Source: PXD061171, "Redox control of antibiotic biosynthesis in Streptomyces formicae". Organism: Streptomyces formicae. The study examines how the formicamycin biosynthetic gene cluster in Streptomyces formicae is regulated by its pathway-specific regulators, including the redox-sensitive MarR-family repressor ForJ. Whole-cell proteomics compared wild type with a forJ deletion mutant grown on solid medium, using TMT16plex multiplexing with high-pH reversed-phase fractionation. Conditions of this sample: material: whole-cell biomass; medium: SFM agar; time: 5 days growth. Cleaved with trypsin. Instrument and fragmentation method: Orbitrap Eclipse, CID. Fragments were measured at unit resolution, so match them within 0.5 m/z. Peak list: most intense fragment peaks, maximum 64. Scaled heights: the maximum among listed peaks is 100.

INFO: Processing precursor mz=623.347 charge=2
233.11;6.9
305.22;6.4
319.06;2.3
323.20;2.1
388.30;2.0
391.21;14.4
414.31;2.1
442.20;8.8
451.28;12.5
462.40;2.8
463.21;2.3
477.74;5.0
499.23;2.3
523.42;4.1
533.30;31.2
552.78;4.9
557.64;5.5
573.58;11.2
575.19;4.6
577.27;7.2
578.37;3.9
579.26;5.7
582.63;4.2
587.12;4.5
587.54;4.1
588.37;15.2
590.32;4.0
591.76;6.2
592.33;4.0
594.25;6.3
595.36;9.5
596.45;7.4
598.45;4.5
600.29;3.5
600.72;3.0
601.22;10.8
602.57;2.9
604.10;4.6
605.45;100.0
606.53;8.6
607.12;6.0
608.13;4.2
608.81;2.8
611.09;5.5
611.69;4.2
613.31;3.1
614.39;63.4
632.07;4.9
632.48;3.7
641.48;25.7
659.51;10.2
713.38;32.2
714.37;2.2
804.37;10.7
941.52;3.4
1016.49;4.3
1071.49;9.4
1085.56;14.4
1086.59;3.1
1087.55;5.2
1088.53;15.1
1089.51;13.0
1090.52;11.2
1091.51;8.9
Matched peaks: 442.20 [b1], 451.28 [b6^2], 499.23 [b2], 533.30 [y5], 598.45 [b3], 614.39 [parent-18^2], 713.38 [b4], 714.37 [b4 13C], 804.37 [y8], 1071.49 [b8]
Best match: (+304.21)-HGVDTSAVR - very likely
Modifications: a TMTpro tag on the N-terminus
Formula: C46[13C]7H89N15[15N]2O17
Monoisotopic mass: 1244.6798 Da
Share of listed intensity explained: 29%
Cleavages seen: 6 of 8
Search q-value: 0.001
Source protein: Putative Adenosine kinase (KY5_2143c, A0A291Q602)
Precursor neutral mass: 1244.679 Da
Stretches of unproven order: T5-S6, A7-V8